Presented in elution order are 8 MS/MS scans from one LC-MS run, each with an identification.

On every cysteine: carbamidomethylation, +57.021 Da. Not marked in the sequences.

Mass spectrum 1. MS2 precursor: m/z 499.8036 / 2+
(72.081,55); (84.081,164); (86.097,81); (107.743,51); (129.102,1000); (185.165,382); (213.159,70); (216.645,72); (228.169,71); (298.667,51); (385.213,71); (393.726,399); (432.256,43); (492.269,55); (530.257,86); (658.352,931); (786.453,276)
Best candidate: LVKPEREK
Assignment confidence: 0.90
Annotation: 72.081 immonium V, 84.081 immonium K-NH3, 86.097 immonium L/I, 129.102 y1-H2O+, 185.165 a2+, 213.159 b2+, 228.169 internal VK, 385.213 y6-NH3++, 393.726 y6++, 432.256 y3+, 658.352 y5+, 786.453 y6+

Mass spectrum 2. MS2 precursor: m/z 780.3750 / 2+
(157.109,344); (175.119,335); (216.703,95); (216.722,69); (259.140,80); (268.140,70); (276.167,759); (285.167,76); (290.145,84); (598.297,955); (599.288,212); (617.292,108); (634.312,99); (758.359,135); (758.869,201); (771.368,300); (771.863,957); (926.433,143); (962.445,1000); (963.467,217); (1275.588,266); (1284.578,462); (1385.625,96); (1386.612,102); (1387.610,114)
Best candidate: RQPTDAAGETAGETR
Assignment confidence: 0.90
Annotation: 157.109 y1-H2O+, 175.119 y1+, 259.140 y2-NH3+, 268.140 b2-NH3+, 276.167 y2+, 285.167 b2+, 598.297 b5+, 617.292 y6-NH3+, 634.312 y6+, 771.368 precursor-H2O++, 771.863 precursor-NH3++, 926.433 b9+, 962.445 y10+, 1275.588 y13+, 1284.578 b13+, 1385.625 b14+, 1386.612 y14-NH3+, 1387.610 y14-NH3+ 13C

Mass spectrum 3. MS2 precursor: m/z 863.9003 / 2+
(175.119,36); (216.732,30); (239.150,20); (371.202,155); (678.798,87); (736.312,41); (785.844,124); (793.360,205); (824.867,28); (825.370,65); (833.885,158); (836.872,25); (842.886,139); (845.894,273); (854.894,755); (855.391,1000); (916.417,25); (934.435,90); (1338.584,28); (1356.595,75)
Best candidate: VRDERYDGNASAMSR
Assignment confidence: 0.90
Annotation: 175.119 y1+, 239.150 b2-NH3+, 371.202 b3+, 678.798 y12++, 736.312 y13++, 793.360 y8+, 854.894 precursor-H2O++, 855.391 precursor-NH3++, 916.417 b7-H2O+, 934.435 b7+, 1338.584 y12-H2O+, 1356.595 y12+

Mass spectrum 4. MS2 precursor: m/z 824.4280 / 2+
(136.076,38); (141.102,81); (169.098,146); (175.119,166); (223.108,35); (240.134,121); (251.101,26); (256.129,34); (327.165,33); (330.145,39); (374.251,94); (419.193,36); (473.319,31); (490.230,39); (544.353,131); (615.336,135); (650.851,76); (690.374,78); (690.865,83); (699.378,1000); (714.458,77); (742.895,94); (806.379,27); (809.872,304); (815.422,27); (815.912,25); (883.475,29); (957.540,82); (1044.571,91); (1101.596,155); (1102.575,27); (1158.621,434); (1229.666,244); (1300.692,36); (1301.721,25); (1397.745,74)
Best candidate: YSPAAGGSNEAVAVAKR
Assignment confidence: 0.99
Annotation: 136.076 immonium Y, 141.102 internal PA-CO, 169.098 internal PA, 175.119 y1+, 223.108 a2+, 240.134 internal PAA, 251.101 b2+, 256.129 internal SPA, 327.165 internal SPAA, 330.145 b3-H2O+, 374.251 y3+, 419.193 b4+, 473.319 y4+, 490.230 b5+, 544.353 y5+, 615.336 y13++, 650.851 y14++, 690.374 y15-H2O++, 690.865 y15-NH3++, 699.378 y15++, 714.458 y7+, 742.895 y16++, 815.422 precursor-H2O++, 815.912 precursor-NH3++, 957.540 y9+, 1044.571 y10+, 1101.596 y11+, 1158.621 y12+, 1229.666 y13+, 1300.692 y14+, 1397.745 y15+

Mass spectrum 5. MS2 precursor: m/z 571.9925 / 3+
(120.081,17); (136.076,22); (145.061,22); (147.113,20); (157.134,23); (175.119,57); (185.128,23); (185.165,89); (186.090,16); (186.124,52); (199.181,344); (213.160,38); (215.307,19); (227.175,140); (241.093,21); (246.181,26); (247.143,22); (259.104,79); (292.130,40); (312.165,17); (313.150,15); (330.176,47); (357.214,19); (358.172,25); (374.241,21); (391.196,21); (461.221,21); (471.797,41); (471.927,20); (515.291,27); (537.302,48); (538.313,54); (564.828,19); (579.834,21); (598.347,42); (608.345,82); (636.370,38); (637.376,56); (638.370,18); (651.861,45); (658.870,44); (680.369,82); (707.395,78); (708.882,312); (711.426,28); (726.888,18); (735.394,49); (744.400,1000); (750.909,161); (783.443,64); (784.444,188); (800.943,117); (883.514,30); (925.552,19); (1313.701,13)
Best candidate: LLAGGSGSETLLGGAVRR
Assignment confidence: 0.99
Annotation: 157.134 internal LA-CO, 175.119 y1+, 185.128 internal LA, 199.181 a2+, 227.175 b2+, 471.797 y9++, 579.834 y11++, 598.347 y6-NH3+, 608.345 y12++, 651.861 y13++, 680.369 y14++, 708.882 y15++, 711.426 y7-NH3+, 735.394 y16-H2O++, 744.400 y16++, 800.943 y17++, 925.552 y9-NH3+
Another precursor seems to contribute: GSNVFVYQVK (2+), giving 145.061 b2+, 147.113 y1+, 246.181 y2+, 259.104 b3+, 358.172 b4+, 374.241 y3+, 537.302 y4+, 636.370 y5+, 783.443 y6+

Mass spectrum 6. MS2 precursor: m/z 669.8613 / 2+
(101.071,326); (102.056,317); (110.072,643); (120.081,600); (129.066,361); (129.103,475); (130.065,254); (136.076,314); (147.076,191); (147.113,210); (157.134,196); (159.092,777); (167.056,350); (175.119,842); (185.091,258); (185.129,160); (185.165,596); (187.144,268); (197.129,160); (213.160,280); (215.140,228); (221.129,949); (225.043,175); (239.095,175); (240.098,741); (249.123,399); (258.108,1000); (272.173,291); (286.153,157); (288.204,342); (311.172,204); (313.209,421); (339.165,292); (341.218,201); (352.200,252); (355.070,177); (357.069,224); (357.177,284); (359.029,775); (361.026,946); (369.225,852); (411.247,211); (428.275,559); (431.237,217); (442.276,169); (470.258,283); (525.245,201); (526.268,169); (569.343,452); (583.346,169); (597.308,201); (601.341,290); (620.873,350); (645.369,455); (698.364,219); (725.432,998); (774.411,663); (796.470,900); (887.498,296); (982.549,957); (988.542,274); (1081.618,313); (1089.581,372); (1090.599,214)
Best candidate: EQVWAGVSLPPR
Assignment confidence: 0.99
Annotation: 101.071 immonium Q, 102.056 a1+, 159.092 immonium W, 175.119 y1+, 240.098 b2-H2O+, 258.108 b2+, 272.173 y2+, 339.165 b3-H2O+, 352.200 y3-NH3+, 357.177 b3+, 369.225 y3+, 525.245 b4-H2O+, 569.343 y5+, 725.432 y7+, 796.470 y8+, 982.549 y9+, 1081.618 y10+

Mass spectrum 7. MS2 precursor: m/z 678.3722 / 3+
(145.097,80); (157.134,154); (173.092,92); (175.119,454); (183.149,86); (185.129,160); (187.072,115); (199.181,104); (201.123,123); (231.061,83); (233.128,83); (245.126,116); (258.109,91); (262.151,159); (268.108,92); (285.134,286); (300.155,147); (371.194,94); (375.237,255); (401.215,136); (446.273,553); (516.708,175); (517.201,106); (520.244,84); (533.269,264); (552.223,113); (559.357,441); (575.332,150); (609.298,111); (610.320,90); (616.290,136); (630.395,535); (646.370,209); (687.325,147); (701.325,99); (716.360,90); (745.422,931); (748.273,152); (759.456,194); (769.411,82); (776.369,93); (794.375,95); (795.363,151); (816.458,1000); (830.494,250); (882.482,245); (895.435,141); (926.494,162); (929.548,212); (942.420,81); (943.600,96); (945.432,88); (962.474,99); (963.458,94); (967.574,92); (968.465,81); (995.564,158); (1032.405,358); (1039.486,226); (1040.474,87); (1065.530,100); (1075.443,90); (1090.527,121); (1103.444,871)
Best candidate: EVAAAHGASPAQIALAWTIR
Assignment confidence: 0.99
Annotation: 175.119 y1+, 201.123 a2+, 300.155 b3+, 371.194 b4+, 575.332 y4+, 646.370 y5+, 759.456 y6+, 776.369 b9-H2O+, 794.375 b9+, 830.494 y7+, 962.474 b11+, 1090.527 b12+
Another precursor seems to contribute: FHPYAADDDALADALALSR (3+), giving 262.151 y2+, 285.134 b2+, 375.237 y3+, 446.273 y4+, 559.357 y5+, 616.290 b5+, 630.395 y6+, 687.325 b6+, 745.422 y7+, 816.458 y8+, 929.548 y9+, 1032.405 b9+, 1103.444 b10+

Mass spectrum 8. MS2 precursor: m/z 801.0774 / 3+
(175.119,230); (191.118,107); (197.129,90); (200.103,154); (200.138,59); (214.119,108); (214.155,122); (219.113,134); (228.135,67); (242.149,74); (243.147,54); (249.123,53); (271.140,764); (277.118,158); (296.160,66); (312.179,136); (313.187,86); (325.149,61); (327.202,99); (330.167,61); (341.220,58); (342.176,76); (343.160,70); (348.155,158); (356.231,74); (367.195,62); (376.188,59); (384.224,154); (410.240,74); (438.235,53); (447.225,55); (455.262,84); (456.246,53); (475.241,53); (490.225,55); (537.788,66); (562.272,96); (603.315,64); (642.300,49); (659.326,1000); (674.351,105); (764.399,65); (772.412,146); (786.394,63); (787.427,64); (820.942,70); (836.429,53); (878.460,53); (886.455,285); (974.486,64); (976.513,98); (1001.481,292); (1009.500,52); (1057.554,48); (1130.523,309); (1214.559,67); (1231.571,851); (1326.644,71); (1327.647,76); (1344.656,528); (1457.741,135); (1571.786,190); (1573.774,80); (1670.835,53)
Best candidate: AAQIAFEVNLLTEDNLPSYHR
Assignment confidence: 0.99
Annotation: 175.119 y1+, 191.118 internal AF-CO, 200.103 internal AQ, 200.138 internal NL-CO, 214.119 internal VN, 214.155 internal QI-CO, 219.113 internal AF, 228.135 internal NL, 242.149 internal QI, 243.147 a3+, 249.123 internal FE-CO, 271.140 b3+, 277.118 internal FE, 312.179 y2+, 313.187 internal AQI, 325.149 internal EVN-H2O, 327.202 internal VNL, 330.167 y5++, 341.220 internal NLL, 343.160 internal EVN, 348.155 internal AFE, 356.231 a4+, 367.195 b4-NH3+, 376.188 internal FEV, 384.224 b4+, 438.235 b5-NH3+, 447.225 internal AFEV, 455.262 b5+, 456.246 internal EVNL, 475.241 y3+, 562.272 y4+, 642.300 y5-NH3+, 659.326 y5+, 772.412 y6+, 786.394 y13++, 886.455 y7+, 1001.481 y8+, 1009.500 y17++, 1130.523 y9+, 1231.571 y10+, 1326.644 y11-H2O+, 1327.647 y11-H2O+ 13C, 1344.656 y11+, 1457.741 y12+, 1571.786 y13+

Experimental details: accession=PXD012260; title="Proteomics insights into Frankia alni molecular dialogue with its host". Taxonomy: Frankia alni ACN14a. The protein sample was treated with trypsin for digestion. Note that the instrument was Q Exactive.